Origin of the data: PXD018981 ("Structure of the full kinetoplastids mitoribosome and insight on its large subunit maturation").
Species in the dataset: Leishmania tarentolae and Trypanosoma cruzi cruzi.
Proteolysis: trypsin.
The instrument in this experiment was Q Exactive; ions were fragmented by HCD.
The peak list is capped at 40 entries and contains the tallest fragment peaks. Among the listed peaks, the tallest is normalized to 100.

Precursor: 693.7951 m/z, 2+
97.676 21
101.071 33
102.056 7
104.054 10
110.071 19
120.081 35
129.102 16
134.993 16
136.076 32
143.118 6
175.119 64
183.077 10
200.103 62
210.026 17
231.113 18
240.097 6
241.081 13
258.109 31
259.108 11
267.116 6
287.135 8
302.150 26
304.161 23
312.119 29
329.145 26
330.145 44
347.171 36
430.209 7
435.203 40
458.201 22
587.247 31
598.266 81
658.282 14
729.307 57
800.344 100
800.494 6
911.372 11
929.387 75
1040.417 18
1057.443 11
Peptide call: [-17.0265]-QFAQEAMYMER (firm, 99%)
Molecular formula: C60H87N15O19S2
Theoretical neutral mass: 1385.5744 Da
Explained intensity: 86%
Cleavages seen: 9 of 10
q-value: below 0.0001
What each peak is: 101.071 = imm. Q | 102.056 = imm. E | 104.054 = imm. M | 120.081 = imm. F | 136.076 = imm. Y | 175.119 = y1 | 200.103 = internal AQ | 231.113 = a2 | 240.097 = internal QE-18 | 258.109 = internal QE | 259.108 = b2 | 287.135 = y2-17 | 302.150 = a3 | 304.161 = y2 | 329.145 = internal AQE | 330.145 = b3 | 347.171 = internal FAQ | 430.209 = a4 | 435.203 = y3 | 458.201 = b4 | 587.247 = b5 | 598.266 = y4 | 658.282 = b6 | 729.307 = y5 | 800.344 = y6 | 911.372 = y7-18 | 929.387 = y7 | 1040.417 = y8-17 | 1057.443 = y8